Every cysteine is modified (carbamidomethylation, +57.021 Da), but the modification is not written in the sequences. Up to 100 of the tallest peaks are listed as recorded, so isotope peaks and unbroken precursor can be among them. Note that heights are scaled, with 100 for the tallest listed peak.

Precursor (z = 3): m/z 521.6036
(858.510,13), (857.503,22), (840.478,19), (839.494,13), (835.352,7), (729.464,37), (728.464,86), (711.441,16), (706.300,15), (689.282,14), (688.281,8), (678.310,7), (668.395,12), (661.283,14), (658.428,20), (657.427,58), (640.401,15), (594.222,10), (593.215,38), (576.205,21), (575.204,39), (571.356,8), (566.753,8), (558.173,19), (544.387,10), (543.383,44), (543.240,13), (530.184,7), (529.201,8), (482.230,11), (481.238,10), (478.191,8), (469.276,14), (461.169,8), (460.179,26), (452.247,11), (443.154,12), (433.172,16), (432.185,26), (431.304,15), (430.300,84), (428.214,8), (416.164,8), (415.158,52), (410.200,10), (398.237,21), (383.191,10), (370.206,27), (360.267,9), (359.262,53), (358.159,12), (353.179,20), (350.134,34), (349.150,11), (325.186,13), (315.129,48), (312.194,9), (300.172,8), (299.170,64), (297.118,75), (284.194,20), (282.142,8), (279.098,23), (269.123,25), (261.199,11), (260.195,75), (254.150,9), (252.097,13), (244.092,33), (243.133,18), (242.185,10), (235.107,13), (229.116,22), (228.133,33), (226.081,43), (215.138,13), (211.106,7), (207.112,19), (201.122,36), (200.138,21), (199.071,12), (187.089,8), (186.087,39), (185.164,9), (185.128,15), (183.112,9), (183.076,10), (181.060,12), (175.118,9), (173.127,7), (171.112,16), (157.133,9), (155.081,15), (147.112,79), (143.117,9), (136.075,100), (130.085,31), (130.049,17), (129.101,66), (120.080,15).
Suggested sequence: ENAYDLEANLAVLK
Certainty: confident
Mods: none | Formula: C69H111N17O24 | Mass error: -6.3 ppm | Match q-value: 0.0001 | Source protein: Eukaryotic translation initiation factor 3 subunit K (EIF3K, Q9UBQ5) | Location: 39-52 | Taxon: Homo sapiens | Stretches of unproven order: E1-N2
Annotated peaks:
y1-H2O	129.101
y1-NH3	130.085
imm. Y	136.075
internal-AV-CO	143.117
y1	147.112
internal-LA-CO	157.133
internal-AV	171.112
internal-LA	185.128
internal-NA	186.087
internal-NA M+1	187.089
internal-NL-CO	200.138
internal-DL-CO	201.122
internal-AY-CO	207.112
internal-LE-CO	215.138
b2-H2O	226.081
internal-NL	228.133
internal-DL	229.116
internal-AY	235.107
y2-H2O	242.185
internal-LE	243.133
b2	244.092
y2	260.195
y2 M+1	261.199
internal-YD	279.098
internal-LAV	284.194
b3-H2O	297.118
internal-ANL	299.170
internal-ANL M+1	300.172
b3	315.129
internal-NAY	349.150
internal-AYD	350.134
internal-DLE	358.159
y3	359.262
y3 M+1	360.267
internal-ANLA	370.206
internal-NLAV	398.237
internal-LEAN	428.214
y4	430.300
y4 M+1	431.304
b4-H2O	460.179
b4-NH3	461.169
b4	478.191
y5	543.383
y5 M+1	544.387
b5-H2O	575.204
b5-H2O M+1	576.205
b5	593.215
b5 M+1	594.222
y6-NH3	640.401
y6	657.427
y6 M+1	658.428
a6	678.310
b6	706.300
y7-NH3	711.441
y7	728.464
y7 M+1	729.464
y8-H2O	839.494
y8-NH3	840.478
y8	857.503
y8 M+1	858.510

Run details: The sample was sourced from Homo sapiens. The sample: strain: A549; material: cell lysate immunoprecipitate; genotype: FGFR3 overexpression; extract: anti-FLAG immunoprecipitation. The digesting enzyme was trypsin. The measurements used Orbitrap Exploris 480 as the mass spectrometer and HCD for fragmentation.